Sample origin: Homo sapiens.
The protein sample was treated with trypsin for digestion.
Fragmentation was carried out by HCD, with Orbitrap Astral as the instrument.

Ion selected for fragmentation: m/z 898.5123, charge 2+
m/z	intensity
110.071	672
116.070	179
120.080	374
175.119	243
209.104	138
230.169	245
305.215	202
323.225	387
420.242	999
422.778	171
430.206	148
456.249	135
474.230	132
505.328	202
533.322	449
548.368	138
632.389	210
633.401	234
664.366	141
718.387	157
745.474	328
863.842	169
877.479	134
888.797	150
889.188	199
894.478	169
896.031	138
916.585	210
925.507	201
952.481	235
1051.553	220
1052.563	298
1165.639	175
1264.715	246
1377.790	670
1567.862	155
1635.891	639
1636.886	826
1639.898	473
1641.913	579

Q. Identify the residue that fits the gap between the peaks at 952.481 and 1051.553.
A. The gap comes to 99.072. The residue that fits is valine (V), residue mass 99.068.

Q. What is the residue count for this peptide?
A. Peptide length = 14 residues.

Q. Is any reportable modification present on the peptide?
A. Yes, record a TMTpro tag on the N-terminus.

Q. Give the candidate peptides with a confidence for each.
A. [TMTpro]-DIVLVAYSALGSQR (0.99)

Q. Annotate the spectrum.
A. 175.12: y1 | 718.39: y7 | 952.48: y9 | 1051.55: y10 | 420.24: b1 | 533.32: b2 | 632.39: b3 | 745.47: b4 | 430.21: y4-NH3 | 505.33: a2 | 305.22: whole tag